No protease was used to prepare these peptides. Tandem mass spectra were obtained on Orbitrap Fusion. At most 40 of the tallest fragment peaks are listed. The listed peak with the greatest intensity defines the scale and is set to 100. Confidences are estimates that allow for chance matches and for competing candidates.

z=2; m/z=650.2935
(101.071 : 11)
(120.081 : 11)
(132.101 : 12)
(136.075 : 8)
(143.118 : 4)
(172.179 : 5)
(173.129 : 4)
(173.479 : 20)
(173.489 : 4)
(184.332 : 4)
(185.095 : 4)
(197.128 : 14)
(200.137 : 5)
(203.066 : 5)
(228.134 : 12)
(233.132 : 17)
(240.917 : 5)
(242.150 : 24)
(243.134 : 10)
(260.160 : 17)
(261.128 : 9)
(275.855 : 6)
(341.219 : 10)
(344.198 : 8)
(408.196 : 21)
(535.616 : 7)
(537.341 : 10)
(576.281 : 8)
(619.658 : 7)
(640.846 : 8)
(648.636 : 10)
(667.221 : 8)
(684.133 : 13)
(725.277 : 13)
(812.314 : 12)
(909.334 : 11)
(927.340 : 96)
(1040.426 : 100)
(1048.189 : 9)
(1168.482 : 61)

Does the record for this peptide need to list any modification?
Yes. What should be reported: oxidation on M1.

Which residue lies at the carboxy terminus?
Leucine or isoleucine, i.e. L/I.

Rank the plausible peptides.
M(+15.99)LFSDDSDLQL - near certain, 99%

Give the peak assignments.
{"132.101": "y1", "260.160": "y2", "261.128": "b2", "408.196": "b3", "725.277": "b6", "812.314": "b7", "927.340": "b8", "1040.426": "b9", "1168.482": "b10", "242.150": "y2-H2O", "243.134": "y2-NH3", "197.128": "b2-CH4SO", "344.198": "b3-CH4SO", "909.334": "b8-H2O", "233.132": "a2", "203.066": "int(SD)", "101.071": "imm(Q)", "120.081": "imm(F)"}